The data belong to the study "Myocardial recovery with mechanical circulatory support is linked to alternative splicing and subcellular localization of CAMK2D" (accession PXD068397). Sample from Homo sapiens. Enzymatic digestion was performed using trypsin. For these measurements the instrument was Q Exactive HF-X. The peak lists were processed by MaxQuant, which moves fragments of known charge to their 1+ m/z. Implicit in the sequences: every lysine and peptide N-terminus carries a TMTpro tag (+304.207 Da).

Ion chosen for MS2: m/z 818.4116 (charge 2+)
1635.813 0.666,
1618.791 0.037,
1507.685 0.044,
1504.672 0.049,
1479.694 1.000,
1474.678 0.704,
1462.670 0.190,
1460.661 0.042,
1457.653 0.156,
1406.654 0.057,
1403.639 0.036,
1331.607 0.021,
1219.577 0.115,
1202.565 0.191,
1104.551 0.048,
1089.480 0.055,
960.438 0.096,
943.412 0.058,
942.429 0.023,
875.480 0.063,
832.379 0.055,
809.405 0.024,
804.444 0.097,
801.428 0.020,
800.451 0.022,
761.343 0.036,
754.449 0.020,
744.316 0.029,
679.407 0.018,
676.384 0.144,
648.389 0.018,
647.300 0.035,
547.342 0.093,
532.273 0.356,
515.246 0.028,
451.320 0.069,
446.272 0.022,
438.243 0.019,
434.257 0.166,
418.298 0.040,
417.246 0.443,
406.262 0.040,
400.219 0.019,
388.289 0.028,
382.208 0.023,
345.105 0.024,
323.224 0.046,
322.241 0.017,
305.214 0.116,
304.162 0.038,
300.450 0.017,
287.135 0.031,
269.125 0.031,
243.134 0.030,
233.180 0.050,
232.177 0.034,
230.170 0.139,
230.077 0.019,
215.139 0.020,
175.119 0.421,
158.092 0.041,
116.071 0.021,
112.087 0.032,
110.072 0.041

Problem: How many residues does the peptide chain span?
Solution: Length: 11 residues.

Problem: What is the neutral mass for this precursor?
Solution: 1634.809 Da, i.e. (m/z − 1.00728) × 2.

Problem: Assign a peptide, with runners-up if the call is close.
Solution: ELEQANDDLER
Reliability: near certain
Alternatives: none

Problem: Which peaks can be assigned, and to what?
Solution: imm. R-NH3 (112.087), y1-NH3 (158.092), y1 (175.119), int(LE-CO) (215.139), int(ND) (230.077), int(LE) (243.134), y2-NH3 (287.135), y2 (304.162), intact tag (305.214), int(NDD) (345.105), y3-NH3 (400.219), a1 (406.262), y3 (417.246), b1 (434.257), y4-NH3 (515.246), y4 (532.273), b2 (547.342), y5 (647.300), a3 (648.389), b3 (676.384), y6-NH3 (744.316), y6 (761.343), b4 (804.444), prec-H2O++ (809.405), y7 (832.379), b5 (875.480), y8-H2O (942.429), y8-NH3 (943.412), y8 (960.438), y9 (1089.480), b7 (1104.551), y10 (1202.565), b8 (1219.577), prec (1635.813)

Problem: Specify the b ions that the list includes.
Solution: b1, b2, b3, b4, b5, b7 and b8.

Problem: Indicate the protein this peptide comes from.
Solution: Nuclear distribution protein nudE homolog 1 (NDE1, Q9NXR1), residues 116 to 126; it is shared, with other genes numbering 1.